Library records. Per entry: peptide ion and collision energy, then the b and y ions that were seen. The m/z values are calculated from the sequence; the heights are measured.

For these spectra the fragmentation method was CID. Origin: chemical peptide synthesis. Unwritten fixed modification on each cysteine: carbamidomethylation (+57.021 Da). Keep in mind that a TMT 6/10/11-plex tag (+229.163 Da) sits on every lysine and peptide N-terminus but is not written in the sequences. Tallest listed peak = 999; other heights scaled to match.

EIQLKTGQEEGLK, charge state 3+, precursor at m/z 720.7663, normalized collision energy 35
359.213 392 b1
376.276 392 y1
472.297 215 b2
489.360 137 y2
535.852 588 b5++
546.381 627 y3
586.376 509 b6++
600.355 294 b3
614.887 313 b7++
675.424 529 y4
678.916 744 b8++
713.440 118 b4
724.430 20 y9++
743.438 470 b9++
780.972 353 y10++
804.466 255 y5
807.959 803 b10++
836.470 548 b11++
845.001 392 y11++
893.012 490 b12++
901.543 999 y12++
932.525 59 y6
989.547 294 y7
1070.697 78 b5
1090.594 294 y8
1171.745 20 b6
1228.767 20 b7

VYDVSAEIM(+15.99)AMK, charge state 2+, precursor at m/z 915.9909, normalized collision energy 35
329.239 140 b1
376.276 220 y1
492.302 130 b2
507.316 100 y2
563.296 30 y8++
578.353 160 y3
607.329 999 b3
670.344 30 y10++
706.397 220 b4
725.389 130 y4
751.875 30 y11++
793.429 190 b5
838.473 160 y5
864.466 150 b6
967.515 90 y6
993.509 240 b7
1038.552 70 y7
1106.593 190 b8
1125.585 210 y8
1224.653 340 y9
1253.629 80 b9
1324.666 70 b10
1339.680 70 y10
1455.706 80 b11
1502.743 120 y11

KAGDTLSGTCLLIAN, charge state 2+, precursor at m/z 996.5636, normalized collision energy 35
587.428 20 b1
645.377 20 b9++
658.465 10 b2
725.392 160 b10++
781.934 480 b11++
830.514 120 b4
838.476 999 b12++
895.018 749 b13++
930.537 240 b14++
931.561 220 b5
1044.645 30 b6
1131.677 20 b7
1289.747 20 b9
1562.861 10 b11
1675.945 10 b12

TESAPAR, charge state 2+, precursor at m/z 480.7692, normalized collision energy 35
175.119 509 y1
246.156 40 y2
251.143 20 y5++
315.664 30 y6++
331.218 150 b1
343.209 150 y3
414.246 180 y4
460.260 659 b2
501.278 579 y5
547.292 220 b3
618.330 999 b4
630.321 210 y6
715.382 120 b5
786.419 739 b6

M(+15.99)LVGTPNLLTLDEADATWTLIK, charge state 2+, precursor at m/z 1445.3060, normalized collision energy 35
489.360 176 y2
490.290 118 b2
589.358 294 b3
602.444 411 y3
646.380 118 b4
703.492 235 y4
747.427 294 b5
889.571 235 y5
910.006 59 y14++
958.523 118 b7
990.619 235 y6
1061.656 940 y7
1071.607 235 b8
1122.620 118 y18++
1176.683 470 y8
1184.691 529 b9
1247.720 470 y9
1285.739 470 b10
1376.762 999 y10
1491.789 470 y11
1513.850 353 b12
1604.873 411 y12
1642.892 118 b13
1705.921 411 y13
1713.929 176 b14
1819.005 235 y14
1828.956 470 b15
1899.994 59 b16
1932.089 118 y15